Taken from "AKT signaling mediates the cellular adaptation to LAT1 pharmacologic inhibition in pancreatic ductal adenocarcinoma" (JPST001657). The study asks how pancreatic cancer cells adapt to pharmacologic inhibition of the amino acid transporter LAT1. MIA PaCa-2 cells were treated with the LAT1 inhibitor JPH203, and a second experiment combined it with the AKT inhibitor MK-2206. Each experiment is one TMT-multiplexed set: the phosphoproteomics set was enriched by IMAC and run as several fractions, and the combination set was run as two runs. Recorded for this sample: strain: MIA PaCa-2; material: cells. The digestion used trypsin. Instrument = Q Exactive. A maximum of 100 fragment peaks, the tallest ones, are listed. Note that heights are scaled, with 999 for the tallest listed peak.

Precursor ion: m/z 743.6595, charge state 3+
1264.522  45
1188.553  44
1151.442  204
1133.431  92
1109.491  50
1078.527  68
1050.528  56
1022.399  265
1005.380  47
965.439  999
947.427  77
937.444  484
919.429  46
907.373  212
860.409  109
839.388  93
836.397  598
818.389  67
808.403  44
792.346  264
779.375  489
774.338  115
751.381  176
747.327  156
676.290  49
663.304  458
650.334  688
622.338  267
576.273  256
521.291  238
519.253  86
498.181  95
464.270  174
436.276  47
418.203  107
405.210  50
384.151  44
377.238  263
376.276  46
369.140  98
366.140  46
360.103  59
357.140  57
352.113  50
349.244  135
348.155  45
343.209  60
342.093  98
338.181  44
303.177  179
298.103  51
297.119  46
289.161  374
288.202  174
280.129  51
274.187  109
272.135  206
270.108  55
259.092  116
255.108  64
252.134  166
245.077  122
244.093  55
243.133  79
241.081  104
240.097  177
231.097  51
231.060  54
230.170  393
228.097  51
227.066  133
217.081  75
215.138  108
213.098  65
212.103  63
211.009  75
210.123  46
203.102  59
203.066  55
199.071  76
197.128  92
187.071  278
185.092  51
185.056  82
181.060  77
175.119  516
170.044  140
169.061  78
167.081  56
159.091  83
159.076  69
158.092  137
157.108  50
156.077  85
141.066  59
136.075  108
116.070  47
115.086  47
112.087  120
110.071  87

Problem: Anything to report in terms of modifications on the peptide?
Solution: Yes. Modification(s): a TMT 6/10/11-plex tag on the N-terminus.

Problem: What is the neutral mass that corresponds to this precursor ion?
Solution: Computed: 2227.957 Da. Method: (m/z − 1.00728) × 3.

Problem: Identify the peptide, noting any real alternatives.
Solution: [TMT6plex]-FSGEEGEIEDDESGTENR, 0.99

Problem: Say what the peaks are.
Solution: 175.119 (y1), 289.161 (y2), 418.203 (y3), 519.253 (y4), 576.273 (y5), 663.304 (y6), 792.346 (y7), 907.373 (y8), 1022.399 (y9), 1151.442 (y10), 1264.522 (y11), 377.238 (b1), 464.270 (b2), 521.291 (b3), 650.334 (b4), 779.375 (b5), 836.397 (b6), 965.439 (b7), 1078.527 (b8), 157.108 (y1-H2O), 158.092 (y1-NH3), 272.135 (y2-NH3), 280.129 (y5-NH3^2+), 774.338 (y7-H2O), 1005.380 (y9-NH3), 1133.431 (y10-H2O), 818.389 (b6-H2O), 947.427 (b7-H2O), 349.244 (a1), 436.276 (a2), 622.338 (a4), 751.381 (a5), 808.403 (a6), 937.444 (a7), 1050.528 (a8), 141.066 (internal-GT-H2O), 159.076 (internal-GT), 169.061 (internal-GE-H2O), 187.071 (internal-GE), 199.071 (internal-ES-H2O), 203.066 (internal-DD-CO), 203.102 (internal-TE-CO), 215.138 (internal-EI-CO), 217.081 (internal-ES), 227.066 (internal-ED-H2O), 231.060 (internal-DD), 231.097 (internal-TE), 241.081 (internal-EE-H2O), 243.133 (internal-EI), 244.093 (internal-EN), 245.077 (internal-ED), 259.092 (internal-EE), 342.093 (internal-EDD-H2O), 360.103 (internal-EDD), 112.087 (R-NH3 immonium), 230.170 (whole tag)

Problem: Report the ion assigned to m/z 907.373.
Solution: m/z 907.373 is due to y8, that is, the last 8 residues (DESGTENR), charge 1+.

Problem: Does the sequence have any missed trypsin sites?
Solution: None present.